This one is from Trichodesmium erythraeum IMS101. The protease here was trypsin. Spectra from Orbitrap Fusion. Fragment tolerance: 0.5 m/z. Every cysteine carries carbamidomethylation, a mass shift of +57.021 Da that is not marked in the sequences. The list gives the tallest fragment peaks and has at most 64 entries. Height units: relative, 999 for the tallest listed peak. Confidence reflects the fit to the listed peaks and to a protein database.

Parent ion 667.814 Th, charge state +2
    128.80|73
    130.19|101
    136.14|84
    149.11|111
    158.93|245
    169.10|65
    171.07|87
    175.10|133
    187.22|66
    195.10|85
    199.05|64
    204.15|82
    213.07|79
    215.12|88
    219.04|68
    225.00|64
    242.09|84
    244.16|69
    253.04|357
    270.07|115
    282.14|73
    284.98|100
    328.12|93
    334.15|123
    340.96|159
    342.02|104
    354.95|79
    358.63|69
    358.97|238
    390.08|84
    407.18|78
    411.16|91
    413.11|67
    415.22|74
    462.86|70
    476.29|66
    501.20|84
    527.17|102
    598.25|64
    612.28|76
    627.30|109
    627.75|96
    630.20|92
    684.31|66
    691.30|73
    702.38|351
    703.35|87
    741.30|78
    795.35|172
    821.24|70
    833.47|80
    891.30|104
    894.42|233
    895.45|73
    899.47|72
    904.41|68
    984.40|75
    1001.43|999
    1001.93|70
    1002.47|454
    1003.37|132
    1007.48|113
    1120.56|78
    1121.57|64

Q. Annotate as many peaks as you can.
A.
175.10,y1 +R
476.29,y4 +TLS
702.38,y6 +PE
833.47,y7 +M
904.41,y8 +A
1001.43,y9 +P
501.20,y9++
334.15,b2 +WM(ox)
244.16,y2-H2O
684.31,y6-H2O
984.40,y9-NH3
413.11,b3-H2O
703.35,y6 isotope

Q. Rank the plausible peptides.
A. WM(ox)PAMPETLSR
Conf.: very high

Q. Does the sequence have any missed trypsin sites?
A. Missed cleavages: none.